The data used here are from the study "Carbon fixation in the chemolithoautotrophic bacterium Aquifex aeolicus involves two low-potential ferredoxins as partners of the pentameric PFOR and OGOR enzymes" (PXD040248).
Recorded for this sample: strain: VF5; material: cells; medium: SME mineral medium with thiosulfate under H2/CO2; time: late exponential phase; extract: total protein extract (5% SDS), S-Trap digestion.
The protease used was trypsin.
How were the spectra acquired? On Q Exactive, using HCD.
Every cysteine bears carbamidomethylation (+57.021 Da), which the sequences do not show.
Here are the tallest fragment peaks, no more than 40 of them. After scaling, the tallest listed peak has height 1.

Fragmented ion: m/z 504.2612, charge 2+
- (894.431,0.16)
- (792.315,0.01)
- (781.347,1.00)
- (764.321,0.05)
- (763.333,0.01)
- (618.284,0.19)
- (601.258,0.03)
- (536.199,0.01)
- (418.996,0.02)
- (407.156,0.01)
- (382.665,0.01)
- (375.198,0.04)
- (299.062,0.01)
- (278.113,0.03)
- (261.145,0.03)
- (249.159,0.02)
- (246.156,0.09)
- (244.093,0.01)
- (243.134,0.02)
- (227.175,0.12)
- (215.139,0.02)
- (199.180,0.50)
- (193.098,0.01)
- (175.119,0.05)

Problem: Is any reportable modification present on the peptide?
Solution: None to report.

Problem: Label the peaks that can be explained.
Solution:
* 175.119 = y1
* 246.156 = y2
* 375.198 = y3
* 618.284 = y5
* 781.347 = y6
* 894.431 = y7
* 227.175 = b2
* 601.258 = y5-NH3
* 763.333 = y6-H2O
* 764.321 = y6-NH3
* 382.665 = y6-NH3++
* 199.180 = a2
* 244.093 = internal NE
* 278.113 = internal YN
* 407.156 = internal YNE
* 536.199 = internal YNEE

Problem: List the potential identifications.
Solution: IIYNEEAR
Conf.: 99%

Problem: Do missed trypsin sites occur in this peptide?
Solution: There are none.

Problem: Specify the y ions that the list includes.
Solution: y1, y2, y3, y5, y6 and y7.

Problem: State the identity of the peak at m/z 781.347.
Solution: Ion: y6. m/z: 781.347. Corresponds to the last 6 residues (YNEEAR), charge 1+.